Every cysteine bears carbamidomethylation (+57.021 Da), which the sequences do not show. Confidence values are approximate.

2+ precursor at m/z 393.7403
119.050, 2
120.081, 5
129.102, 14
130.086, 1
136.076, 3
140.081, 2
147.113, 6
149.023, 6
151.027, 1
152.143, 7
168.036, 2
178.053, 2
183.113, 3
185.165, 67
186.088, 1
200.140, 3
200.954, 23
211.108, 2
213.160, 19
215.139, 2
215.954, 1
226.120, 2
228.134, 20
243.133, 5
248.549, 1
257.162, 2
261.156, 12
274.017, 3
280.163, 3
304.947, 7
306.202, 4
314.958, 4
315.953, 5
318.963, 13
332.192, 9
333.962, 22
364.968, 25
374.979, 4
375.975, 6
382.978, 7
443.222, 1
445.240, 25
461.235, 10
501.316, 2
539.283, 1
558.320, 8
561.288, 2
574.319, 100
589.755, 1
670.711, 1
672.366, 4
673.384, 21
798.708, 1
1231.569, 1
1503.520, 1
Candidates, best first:
* LVLEANK - 0.95
Theoretical neutral mass: 785.4647 Da; Mass error: +1.7 ppm; Explained intensity: 53%; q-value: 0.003
Fragment annotation: {"147.11": "y1", "261.16": "y2", "332.19": "y3", "461.24": "y4", "574.32": "y5", "673.38": "y6", "213.16": "b2", "129.10": "y1-H2O", "130.09": "y1-NH3", "443.22": "y4-H2O", "185.17": "a2", "186.09": "int AN", "215.14": "int LE-CO", "243.13": "int LE"}

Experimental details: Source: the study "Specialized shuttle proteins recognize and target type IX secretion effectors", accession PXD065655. Biological source: Flavobacterium johnsoniae. Sample details: strain: CJ1827 (streptomycin-resistant derivative of ATCC 17061); material: cell lysate; medium: Casitone Yeast Extract (CYE); extract: anti-GFP co-immunoprecipitation after DSSO cross-linking. For digestion, trypsin was used. The experiment used Q Exactive Plus as its mass spectrometer. Fragment peaks have been charge-reduced to 1+ wherever their charge could be determined.